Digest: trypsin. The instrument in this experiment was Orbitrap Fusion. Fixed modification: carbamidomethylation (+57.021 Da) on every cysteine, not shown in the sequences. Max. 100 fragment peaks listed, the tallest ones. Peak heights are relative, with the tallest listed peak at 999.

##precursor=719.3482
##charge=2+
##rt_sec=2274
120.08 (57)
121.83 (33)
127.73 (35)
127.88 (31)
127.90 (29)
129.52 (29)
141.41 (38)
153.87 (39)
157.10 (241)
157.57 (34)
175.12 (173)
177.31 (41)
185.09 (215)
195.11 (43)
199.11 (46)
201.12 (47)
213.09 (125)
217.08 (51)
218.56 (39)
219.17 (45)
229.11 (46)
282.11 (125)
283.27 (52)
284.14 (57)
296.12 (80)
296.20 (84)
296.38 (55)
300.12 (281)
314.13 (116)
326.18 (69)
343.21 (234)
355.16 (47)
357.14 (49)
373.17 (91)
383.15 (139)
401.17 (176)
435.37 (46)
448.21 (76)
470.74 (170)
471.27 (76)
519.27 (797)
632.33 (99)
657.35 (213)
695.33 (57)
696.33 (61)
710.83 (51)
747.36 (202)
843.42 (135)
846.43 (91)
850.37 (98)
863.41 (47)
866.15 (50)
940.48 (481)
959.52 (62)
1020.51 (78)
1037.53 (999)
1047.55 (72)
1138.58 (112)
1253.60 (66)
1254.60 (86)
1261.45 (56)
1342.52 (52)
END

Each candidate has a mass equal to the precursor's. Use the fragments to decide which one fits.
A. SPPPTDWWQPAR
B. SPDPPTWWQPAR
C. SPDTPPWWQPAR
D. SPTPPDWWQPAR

Select C (SPDTPPWWQPAR).

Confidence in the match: 99%
Assignments: 157.10 = a2, 175.12 = y1, 185.09 = b2, 195.11 = int(PP), 199.11 = int(TP), 213.09 = int(PD), 217.08 = int(DT), 282.11 = b3-H2O, 284.14 = int(PW), 296.12 = int(PDT-H2O), 300.12 = b3, 314.13 = int(PDT), 326.18 = y3-NH3, 343.21 = y3, 373.17 = a4, 383.15 = b4-H2O, 401.17 = b4, 470.74 = y7^2, 471.27 = y4, 519.27 = y8^2, 657.35 = y5, 695.33 = int(PPWWQ), 710.83 = parent-NH3^2, 843.42 = y6, 940.48 = y7, 1020.51 = y8-NH3, 1037.53 = y8, 1138.58 = y9, 1253.60 = y10, 1254.60 = y10 iso1